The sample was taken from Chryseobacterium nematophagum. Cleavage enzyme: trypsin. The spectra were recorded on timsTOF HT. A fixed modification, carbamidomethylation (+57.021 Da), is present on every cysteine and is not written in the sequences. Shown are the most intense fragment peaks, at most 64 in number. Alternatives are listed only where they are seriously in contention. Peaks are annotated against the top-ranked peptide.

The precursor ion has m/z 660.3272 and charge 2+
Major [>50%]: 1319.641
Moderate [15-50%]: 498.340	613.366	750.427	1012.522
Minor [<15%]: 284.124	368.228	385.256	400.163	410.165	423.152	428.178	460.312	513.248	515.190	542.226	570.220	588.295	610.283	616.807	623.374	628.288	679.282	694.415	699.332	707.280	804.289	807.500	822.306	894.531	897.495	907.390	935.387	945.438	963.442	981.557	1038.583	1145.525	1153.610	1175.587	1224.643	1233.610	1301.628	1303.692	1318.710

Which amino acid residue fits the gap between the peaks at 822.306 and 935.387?
The difference is 113.081, which corresponds to leucine or isoleucine (L/I), residue mass 113.084.

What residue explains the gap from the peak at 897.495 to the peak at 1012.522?
The peaks are 115.027 apart, matching aspartate (D) with residue mass 115.027.

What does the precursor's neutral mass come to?
First m/z − 1.00728, then × 2: 1318.640 Da.

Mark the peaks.
* 368.228 = y3-NH3
* 385.256 = y3
* 400.163 = internal DFH
* 423.152 = b4
* 498.340 = y4
* 513.248 = internal FHDI
* 515.190 = internal DFHD
* 542.226 = a5
* 570.220 = b5
* 588.295 = y9^2+
* 613.366 = y5
* 616.807 = y10^2+
* 679.282 = a6
* 707.280 = b6
* 750.427 = y6
* 804.289 = b7-H2O
* 822.306 = b7
* 897.495 = y7
* 907.390 = a8
* 935.387 = b8
* 1012.522 = y8
* 1145.525 = b10
* 1175.587 = y9
* 1319.641 = parent

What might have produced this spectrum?
SGYDFHDIPLR (confident, 99%)

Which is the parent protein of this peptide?
Right-handed parallel beta-helix repeat-containing protein (D1631_18035, A0A3M7TK77), residues 90 to 100 (shared; other genes: 1).

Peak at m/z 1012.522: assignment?
At m/z 1012.522 the ion is y8, which denotes the last 8 residues (DFHDIPLR), charge 1+.

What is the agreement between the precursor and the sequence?
Compared with the calculated m/z (660.3226), the error amounts to +7.0 ppm.

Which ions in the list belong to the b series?
b4, b5, b6, b7, b8 and b10.